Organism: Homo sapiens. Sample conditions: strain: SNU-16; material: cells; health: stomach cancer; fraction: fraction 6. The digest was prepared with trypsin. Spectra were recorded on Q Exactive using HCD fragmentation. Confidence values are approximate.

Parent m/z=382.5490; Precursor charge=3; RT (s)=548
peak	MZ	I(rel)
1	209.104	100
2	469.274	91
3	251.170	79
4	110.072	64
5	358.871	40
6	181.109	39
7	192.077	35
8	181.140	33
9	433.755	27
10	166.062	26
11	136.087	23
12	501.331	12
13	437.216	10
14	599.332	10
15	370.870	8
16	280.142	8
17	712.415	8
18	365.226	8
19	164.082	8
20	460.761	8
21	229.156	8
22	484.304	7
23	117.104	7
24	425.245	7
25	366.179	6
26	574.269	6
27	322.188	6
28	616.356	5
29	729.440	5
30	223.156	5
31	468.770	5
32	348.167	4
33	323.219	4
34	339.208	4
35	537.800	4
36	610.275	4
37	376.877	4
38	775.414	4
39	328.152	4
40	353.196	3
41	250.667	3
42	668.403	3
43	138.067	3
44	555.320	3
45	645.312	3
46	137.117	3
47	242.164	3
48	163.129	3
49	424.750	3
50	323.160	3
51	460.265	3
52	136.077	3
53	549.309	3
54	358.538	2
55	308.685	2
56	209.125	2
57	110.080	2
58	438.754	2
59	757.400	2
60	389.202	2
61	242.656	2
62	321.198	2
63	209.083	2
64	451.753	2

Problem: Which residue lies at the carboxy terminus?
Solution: It is arginine (R).

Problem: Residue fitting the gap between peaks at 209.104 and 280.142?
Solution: It works out to 71.038, which fits alanine (A) (residue mass 71.037).

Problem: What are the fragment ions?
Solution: 181.140 y1 | 501.331 y4 | 251.170 y4(2+) | 616.356 y5 | 308.685 y5(2+) | 729.440 y6 | 365.226 y6(2+) | 433.755 y7(2+) | 469.274 y8(2+) | 537.800 y9(2+) | 358.871 y9(3+) | 209.104 b2 | 280.142 b3 | 645.312 b6 | 323.160 b6(2+) | 163.129 y1-H2O | 484.304 y4-NH3 | 242.164 y4-H2O(2+) | 242.656 y4-NH3(2+) | 599.332 y5-NH3 | 712.415 y6-NH3 | 424.750 y7-H2O(2+) | 425.245 y7-NH3(2+) | 460.265 y8-H2O(2+) | 460.761 y8-NH3(2+) | 181.109 a2 | 376.877 prec-NH3(3+) | 321.198 internal TGR[+6.0201] | 322.188 internal AHL | 366.179 internal HLD | 437.216 internal AHLD | 110.072 imm. H

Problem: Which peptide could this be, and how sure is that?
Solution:
  AHAHLDTGR[+6.0201]R[+6.0201] [very high]